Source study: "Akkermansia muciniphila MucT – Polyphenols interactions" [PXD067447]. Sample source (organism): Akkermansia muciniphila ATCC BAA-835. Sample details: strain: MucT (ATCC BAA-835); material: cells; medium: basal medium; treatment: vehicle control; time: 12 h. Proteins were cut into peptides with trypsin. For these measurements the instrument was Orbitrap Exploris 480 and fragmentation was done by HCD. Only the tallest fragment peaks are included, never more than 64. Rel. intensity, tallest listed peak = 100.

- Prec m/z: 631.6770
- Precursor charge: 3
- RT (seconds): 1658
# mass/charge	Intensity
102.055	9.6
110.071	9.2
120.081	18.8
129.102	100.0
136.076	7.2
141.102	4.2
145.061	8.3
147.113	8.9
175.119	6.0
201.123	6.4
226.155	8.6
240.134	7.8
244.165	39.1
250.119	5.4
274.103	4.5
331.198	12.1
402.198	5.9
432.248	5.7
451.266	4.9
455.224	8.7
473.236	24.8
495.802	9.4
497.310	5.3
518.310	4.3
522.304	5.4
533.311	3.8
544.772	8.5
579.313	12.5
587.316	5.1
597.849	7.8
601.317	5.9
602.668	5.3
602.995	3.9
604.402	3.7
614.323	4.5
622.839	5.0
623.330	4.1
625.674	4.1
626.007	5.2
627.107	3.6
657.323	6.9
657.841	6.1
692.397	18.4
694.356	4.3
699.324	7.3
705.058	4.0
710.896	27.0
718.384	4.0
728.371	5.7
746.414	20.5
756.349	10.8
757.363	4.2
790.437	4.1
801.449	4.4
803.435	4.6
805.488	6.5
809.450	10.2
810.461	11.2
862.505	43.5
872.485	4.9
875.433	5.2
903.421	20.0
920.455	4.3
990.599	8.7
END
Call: SGEKAPEGFKGILFTSPK
How sure: 99%
Theoretical neutral mass: 1892.0044 Da | Share of listed intensity explained: 75% | Backbone bonds with an ion: 16 of 17 | Species: Akkermansia muciniphila | Precursor neutral mass: 1892.009 Da | Order not fixed by the main ion series: P6-E7
Peak identities: y1 = 147.113; y2 = 244.165; y3 = 331.198; y4 = 432.248; y5 = 579.313; y6 = 692.397; y7 = 805.488; y8 = 862.505; y9 = 990.599; y9^2+ = 495.802; y11^2+ = 597.849; y13^2+ = 710.896; y14^2+ = 746.414; y15^2+ = 810.461; y17^3+ = 602.668; b2 = 145.061; b3 = 274.103; b4 = 402.198; b5 = 473.236; b7 = 699.324; b8 = 756.349; b9 = 903.421; b11^2+ = 544.772; b12^2+ = 601.317; y1-H2O = 129.102; y2-H2O = 226.155; y15-H2O^2+ = 801.449; b5-H2O = 455.224; precursor-H2O^3+ = 625.674; immonium E = 102.055; immonium F = 120.081; precursor-H2O^3+ M+1 = 626.007